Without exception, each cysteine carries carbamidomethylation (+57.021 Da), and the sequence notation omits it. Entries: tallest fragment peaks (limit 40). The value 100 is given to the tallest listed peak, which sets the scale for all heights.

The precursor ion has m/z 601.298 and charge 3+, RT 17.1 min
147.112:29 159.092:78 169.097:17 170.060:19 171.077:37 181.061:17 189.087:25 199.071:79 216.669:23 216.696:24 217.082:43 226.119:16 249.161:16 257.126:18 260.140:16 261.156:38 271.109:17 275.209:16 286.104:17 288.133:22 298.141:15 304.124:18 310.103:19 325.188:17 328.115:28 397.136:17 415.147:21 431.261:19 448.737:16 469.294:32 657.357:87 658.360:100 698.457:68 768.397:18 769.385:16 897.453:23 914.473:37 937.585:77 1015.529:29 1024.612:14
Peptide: ESESEDTSPAAPQVVKK 0.90
Mods: none; Chemical formula: C75H124N20O31; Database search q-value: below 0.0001; From protein: H/ACA ribonucleoprotein complex subunit DKC1 (DKC1, A7YWH5); Position in protein: 450-466; Taxon: Bos taurus; Precursor neutral mass: 1800.872 Da
Fragment matches:
- y(1), 147.11
- a(2), 189.09
- b(2)-18, 199.07
- b(2), 217.08
- y(2), 275.21
- int(PQV), 325.19
- b(3)-18, 328.12
- b(4)-18, 415.15
- y(9)^2, 469.29
- y(6), 698.46
- y(9), 937.59
- y(10), 1024.61

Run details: Sample origin: Bos taurus. Sample conditions: material: anterior pituitary; time: 21 weeks of age. Proteolytic enzyme: trypsin. Mass spectrometer: Q Exactive HF. Fragmentation method: HCD.